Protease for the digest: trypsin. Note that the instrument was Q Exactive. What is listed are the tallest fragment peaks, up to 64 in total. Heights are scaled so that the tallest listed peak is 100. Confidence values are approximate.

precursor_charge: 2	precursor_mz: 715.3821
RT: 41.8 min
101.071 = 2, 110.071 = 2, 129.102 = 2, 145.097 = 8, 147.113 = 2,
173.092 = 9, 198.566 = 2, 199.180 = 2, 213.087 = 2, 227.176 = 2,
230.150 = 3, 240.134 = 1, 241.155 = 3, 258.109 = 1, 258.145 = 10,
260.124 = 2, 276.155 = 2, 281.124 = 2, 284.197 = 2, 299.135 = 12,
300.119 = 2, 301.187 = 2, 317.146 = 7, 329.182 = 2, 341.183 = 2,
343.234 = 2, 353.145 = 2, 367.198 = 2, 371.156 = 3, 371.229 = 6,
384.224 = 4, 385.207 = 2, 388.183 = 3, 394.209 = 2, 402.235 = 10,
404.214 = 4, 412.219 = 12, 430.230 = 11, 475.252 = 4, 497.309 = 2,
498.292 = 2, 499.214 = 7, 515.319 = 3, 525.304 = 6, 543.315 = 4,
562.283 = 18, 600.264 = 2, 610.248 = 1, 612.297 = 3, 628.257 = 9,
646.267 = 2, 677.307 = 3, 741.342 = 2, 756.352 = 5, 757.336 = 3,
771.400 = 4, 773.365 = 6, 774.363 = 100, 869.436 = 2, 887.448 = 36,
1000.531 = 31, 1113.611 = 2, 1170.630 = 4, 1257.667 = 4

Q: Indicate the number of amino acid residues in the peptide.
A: It contains 14 residues.

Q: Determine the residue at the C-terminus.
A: Lysine (K).

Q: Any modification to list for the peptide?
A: No, there is none to report.

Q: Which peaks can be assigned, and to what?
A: 147.11: y1; 276.16: y2; 404.21: y3; 475.25: y4; 562.28: y5; 677.31: y6; 774.36: y7; 887.45: y8; 1000.53: y9; 1113.61: y10; 1170.63: y11; 1257.67: y12; 173.09: b2; 260.12: b3; 317.15: b4; 430.23: b5; 543.32: b6; 129.10: y1-H2O; 258.15: y2-H2O; 756.35: y7-H2O; 757.34: y7-NH3; 869.44: y8-H2O; 299.14: b4-H2O; 412.22: b5-H2O; 525.30: b6-H2O; 145.10: a2; 402.24: a5; 515.32: a6; 199.18: II-CO internal; 213.09: PD internal; 227.18: II internal; 258.11: QE internal; 284.20: GII internal; 300.12: PDS internal; 329.18: ASGI internal; 371.16: PDSA internal; 371.23: SGII internal; 499.21: PDSAQ internal; 628.26: PDSAQE internal; 101.07: Q immonium

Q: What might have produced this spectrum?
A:
#1 TASGIIIPDSAQEK: firm

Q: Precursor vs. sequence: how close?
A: The expected m/z is 715.3803, making the error +2.5 ppm.

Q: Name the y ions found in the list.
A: y1, y2, y3, y4, y5, y6, y7, y8, y9, y10, y11 and y12.

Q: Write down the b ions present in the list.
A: b2, b3, b4, b5 and b6.

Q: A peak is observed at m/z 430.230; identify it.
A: The m/z 430.230 peak is b5, meaning the first 5 residues (TASGI), charge 1+.